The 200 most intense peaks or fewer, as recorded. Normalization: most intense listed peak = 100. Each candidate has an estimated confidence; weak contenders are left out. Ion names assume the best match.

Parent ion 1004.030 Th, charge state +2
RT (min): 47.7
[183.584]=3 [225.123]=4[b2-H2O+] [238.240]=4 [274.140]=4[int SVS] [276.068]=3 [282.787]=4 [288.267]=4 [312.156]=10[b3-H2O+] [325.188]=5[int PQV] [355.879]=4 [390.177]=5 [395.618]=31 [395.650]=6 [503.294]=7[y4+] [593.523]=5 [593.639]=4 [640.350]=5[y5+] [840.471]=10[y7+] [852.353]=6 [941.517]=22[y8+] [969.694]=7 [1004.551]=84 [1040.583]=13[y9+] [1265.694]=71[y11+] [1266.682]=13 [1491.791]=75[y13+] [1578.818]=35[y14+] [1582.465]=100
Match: ELSVSPEPQVTSLHSLQR
Confidence: 90%
Mods: none
Chemical formula: C86H143N25O30
Bonds covered: 8 of 17
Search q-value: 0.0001
Measured neutral mass: 2006.045 Da
Order not shown by the fragments: E1-V4, P6-E7, P8-Q9, S12-L13, S15-R18

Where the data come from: In terms of species, the sample is from Schistosoma mansoni. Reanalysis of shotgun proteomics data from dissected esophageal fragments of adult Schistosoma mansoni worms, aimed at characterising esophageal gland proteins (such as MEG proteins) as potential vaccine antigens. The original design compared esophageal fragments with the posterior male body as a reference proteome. Digestion was done with trypsin. Mass spectrometer used: Q Exactive HF.